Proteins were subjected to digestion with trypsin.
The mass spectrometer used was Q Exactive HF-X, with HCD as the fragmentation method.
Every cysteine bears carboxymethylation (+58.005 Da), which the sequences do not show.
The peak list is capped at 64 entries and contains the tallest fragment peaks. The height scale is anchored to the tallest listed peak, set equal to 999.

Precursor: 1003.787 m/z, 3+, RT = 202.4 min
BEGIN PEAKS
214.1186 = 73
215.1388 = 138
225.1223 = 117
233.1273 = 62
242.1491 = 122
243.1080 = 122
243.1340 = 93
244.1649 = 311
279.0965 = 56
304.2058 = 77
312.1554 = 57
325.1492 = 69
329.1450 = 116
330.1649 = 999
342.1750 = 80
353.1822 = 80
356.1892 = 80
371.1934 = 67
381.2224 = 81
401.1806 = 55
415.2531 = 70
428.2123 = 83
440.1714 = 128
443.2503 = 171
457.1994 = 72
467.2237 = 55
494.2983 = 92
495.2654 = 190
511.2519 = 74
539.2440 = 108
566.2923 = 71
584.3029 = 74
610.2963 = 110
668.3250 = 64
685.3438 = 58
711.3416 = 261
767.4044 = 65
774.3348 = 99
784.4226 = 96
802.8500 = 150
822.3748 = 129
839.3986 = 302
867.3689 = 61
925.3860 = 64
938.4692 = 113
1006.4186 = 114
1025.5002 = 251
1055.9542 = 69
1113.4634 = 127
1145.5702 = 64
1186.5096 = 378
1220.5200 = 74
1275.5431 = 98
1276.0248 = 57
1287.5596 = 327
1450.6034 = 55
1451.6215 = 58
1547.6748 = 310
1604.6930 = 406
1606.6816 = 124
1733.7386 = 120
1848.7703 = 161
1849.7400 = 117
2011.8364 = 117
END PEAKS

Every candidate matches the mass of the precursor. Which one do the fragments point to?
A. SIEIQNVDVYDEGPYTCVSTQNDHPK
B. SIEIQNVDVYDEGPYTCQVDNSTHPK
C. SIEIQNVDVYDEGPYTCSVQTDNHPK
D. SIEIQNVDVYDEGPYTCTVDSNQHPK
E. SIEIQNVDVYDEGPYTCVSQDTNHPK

C, peptide SIEIQNVDVYDEGPYTCSVQTDNHPK. Totals of matched b and y ions: 23 for A, 22 for B, 26 for C, 21 for D and 24 for E.

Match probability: 99%
What each peak is: 214.1186 int NV; 215.1388 int IE-CO; 225.1223 int IE-H2O; 242.1491 int IQ; 243.1080 int QN; 243.1340 int IE; 244.1649 y2; 279.0965 int YD; 312.1554 b3-H2O; 329.1450 int NVD; 330.1649 b3; 342.1750 int QNV; 353.1822 int EIQ-H2O; 356.1892 int IQN; 371.1934 int EIQ; 381.2224 y3; 415.2531 a4; 428.2123 int NVDV; 443.2503 b4; 457.1994 int QNVD; 495.2654 y4; 610.2963 y5; 668.3250 b6-NH3; 685.3438 b6; 711.3416 y6; 774.3348 y13^2+; 784.4226 b7; 802.8500 y14^2+; 822.3748 y7-NH3; 839.3986 y7; 867.3689 y15^2+; 938.4692 y8; 1006.4186 y17^2+; 1025.5002 y9; 1055.9542 y18^2+; 1113.4634 y19^2+; 1186.5096 y10; 1275.5431 y22-NH3^2+; 1287.5596 y11; 1450.6034 y12; 1547.6748 y13; 1604.6930 y14; 1733.7386 y15; 1848.7703 y16; 2011.8364 y17